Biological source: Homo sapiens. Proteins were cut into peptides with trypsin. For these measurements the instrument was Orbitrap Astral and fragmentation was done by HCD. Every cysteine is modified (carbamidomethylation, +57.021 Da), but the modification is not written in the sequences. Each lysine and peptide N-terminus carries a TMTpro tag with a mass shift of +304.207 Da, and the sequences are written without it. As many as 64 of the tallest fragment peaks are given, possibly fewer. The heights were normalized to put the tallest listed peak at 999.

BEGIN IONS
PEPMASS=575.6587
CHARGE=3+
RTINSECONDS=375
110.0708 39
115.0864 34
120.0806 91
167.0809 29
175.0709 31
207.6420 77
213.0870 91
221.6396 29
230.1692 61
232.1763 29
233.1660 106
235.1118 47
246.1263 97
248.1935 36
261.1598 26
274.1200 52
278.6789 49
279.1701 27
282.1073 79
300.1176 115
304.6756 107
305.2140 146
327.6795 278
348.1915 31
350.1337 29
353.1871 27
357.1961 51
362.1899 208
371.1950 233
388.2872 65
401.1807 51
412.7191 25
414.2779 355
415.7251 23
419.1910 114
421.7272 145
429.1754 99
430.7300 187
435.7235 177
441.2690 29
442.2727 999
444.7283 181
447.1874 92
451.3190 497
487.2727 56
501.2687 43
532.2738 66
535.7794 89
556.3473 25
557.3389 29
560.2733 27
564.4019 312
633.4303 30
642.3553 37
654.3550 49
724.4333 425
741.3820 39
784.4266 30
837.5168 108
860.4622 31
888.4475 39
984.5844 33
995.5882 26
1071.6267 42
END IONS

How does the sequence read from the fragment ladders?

Neutral mass 1723.954 Da (precursor m/z 575.6587, 3+).

Series: y; read from: C-terminus; start: water plus a proton (19.018):
y1 451.3190: +432.3012 = K(+304.21)
y2 564.4019: +113.0829 = L/I
y3 724.4333: +160.0314 = C(+57.02)
y4 837.5168: +113.0835 = L/I
y5 984.5844: +147.0676 = F
Step from the last y ion to MH+: 740.38 = a gap that this step does not resolve

b series read N-terminus first; origin at a proton (1.007):
b1 442.2727: +441.2654 = H with the terminal +304.21
b3 654.3550: +212.0823 = possibly D + P (order not shown)
b4 741.3820: +87.0270 = S
b5 888.4475: +147.0655 = F

The steps fix H<212.0823>SFLCLK, where a mass stands for residues that they leave open. Any L could be I.

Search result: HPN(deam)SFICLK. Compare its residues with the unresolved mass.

212.0823 = PN(deam) (calculated 212.080)
Calculated mass 1723.958 Da; observed 1723.954 Da.

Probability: 0.98
What each peak is: 451.3190 [y(1)] | 564.4019 [y(2)] | 724.4333 [y(3)] | 837.5168 [y(4)] | 984.5844 [y(5)] | 642.3553 [y(8)(2+)] | 442.2727 [b(1)] | 221.6396 [b(1)(2+)] | 654.3550 [b(3)] | 327.6795 [b(3)(2+)] | 741.3820 [b(4)] | 371.1950 [b(4)(2+)] | 888.4475 [b(5)] | 444.7283 [b(5)(2+)] | 501.2687 [b(6)(2+)] | 261.1598 [b(2)-H2O(2+)] | 362.1899 [b(4)-H2O(2+)] | 435.7235 [b(5)-H2O(2+)] | 414.2779 [a(1)] | 860.4622 [a(5)] | 213.0870 [PN(deam) internal] | 246.1263 [IC-CO internal] | 274.1200 [IC internal] | 282.1073 [PN(deam)S-H2O internal] | 300.1176 [PN(deam)S internal] | 348.1915 [SFI internal] | 350.1337 [N(deam)SF internal] | 447.1874 [PN(deam)SF internal] | 560.2733 [PN(deam)SFI internal] | 110.0708 [H immonium] | 120.0806 [F immonium] | 305.2140 [intact tag]